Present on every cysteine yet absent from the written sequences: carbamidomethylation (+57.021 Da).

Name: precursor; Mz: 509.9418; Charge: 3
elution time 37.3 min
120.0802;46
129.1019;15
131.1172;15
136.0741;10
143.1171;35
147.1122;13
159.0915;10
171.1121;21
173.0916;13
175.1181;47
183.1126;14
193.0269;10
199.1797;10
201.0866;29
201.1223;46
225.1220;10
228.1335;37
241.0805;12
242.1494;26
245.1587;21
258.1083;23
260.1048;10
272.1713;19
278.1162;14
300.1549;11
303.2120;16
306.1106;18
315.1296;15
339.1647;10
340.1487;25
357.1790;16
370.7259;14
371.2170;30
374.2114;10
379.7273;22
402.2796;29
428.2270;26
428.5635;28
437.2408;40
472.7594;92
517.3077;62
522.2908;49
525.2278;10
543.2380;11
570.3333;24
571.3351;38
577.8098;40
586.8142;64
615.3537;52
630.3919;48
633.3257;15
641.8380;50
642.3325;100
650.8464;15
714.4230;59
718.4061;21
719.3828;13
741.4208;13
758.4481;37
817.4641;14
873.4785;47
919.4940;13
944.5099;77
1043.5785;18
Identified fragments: 143.1171 int. GL-CO; 171.1121 int. GL; 175.1181 y1; 228.1335 b3; 242.1494 int. LQ; 258.1083 int. QE; 300.1549 int. EVA; 303.2120 y2; 315.1296 int. ADQ; 339.1647 b4-NH3; 370.7259 y6-H2O++; 371.2170 y6-NH3++; 379.7273 y6++; 402.2796 y3; 437.2408 y7++; 472.7594 y8++; 517.3077 y4; 522.2908 y9++; 577.8098 y10-H2O++; 586.8142 y10++; 630.3919 y5; 641.8380 y11-H2O++; 642.3325 y11-NH3++; 650.8464 y11++; 741.4208 y6-NH3; 758.4481 y6; 873.4785 y7; 944.5099 y8; 1043.5785 y9
Rank 1: GGLQEVADQLDVKR (prob. 99%)
Mass error: -1.1 ppm; Explained intensity: 61%; Taxon: Caenorhabditis elegans; Neutral mass: 1526.804 Da; Order not shown by the fragments: G1-L3

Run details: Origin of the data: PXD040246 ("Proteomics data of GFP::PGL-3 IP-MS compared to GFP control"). organism=Caenorhabditis elegans. Immunoprecipitation-mass spectrometry was used to identify protein components of PGL granules in heat-stressed Caenorhabditis elegans embryos. GFP::PGL-3 was pulled down with GFP-Trap beads from extracts of embryos grown at 26 °C and compared with a GFP-only control pull-down. The sample was digested using trypsin. Mass spectrometer Orbitrap Exploris 480, fragmentation HCD.